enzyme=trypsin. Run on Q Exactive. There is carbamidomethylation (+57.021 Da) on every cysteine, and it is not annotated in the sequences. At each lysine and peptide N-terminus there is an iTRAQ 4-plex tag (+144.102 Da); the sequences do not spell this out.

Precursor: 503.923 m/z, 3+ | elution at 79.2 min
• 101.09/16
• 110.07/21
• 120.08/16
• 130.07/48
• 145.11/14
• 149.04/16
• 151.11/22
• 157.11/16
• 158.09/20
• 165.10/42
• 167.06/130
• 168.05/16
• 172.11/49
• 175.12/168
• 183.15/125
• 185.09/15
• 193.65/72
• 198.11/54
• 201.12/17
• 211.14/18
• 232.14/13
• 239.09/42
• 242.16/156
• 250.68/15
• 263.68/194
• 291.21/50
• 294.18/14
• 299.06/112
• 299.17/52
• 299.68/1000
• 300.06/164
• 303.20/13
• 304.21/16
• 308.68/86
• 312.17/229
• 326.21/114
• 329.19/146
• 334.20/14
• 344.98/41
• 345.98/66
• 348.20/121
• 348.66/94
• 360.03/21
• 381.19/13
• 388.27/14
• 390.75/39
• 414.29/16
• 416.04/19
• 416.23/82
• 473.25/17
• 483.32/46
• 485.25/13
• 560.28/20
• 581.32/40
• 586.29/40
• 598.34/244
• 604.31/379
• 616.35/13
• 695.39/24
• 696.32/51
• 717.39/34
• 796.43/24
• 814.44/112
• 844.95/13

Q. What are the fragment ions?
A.
175.12 → y1
232.14 → y2
329.19 → y3
165.10 → y3 2+
416.23 → y4
604.31 → y6
717.39 → y7
814.44 → y8
151.11 → b1 2+
414.29 → b2
696.32 → b4
348.66 → b4 2+
157.11 → y1-H2O
158.09 → y1-NH3
312.17 → y3-NH3
485.25 → y5-H2O
586.29 → y6-H2O
796.43 → y8-H2O
483.32 → b3-H3PO4
242.16 → b3-H3PO4 2+
598.34 → b4-H3PO4
299.68 → b4-H3PO4 2+
695.39 → b5-H3PO4
348.20 → b5-H3PO4 2+
183.15 → int PL-CO
185.09 → int SP
211.14 → int PL
145.11 → cleaved tag

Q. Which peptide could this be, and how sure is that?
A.
1. RIS(ph)DPLTSSPGR (high, 99%)

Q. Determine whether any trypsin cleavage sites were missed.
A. 1; cleavage was missed after R1.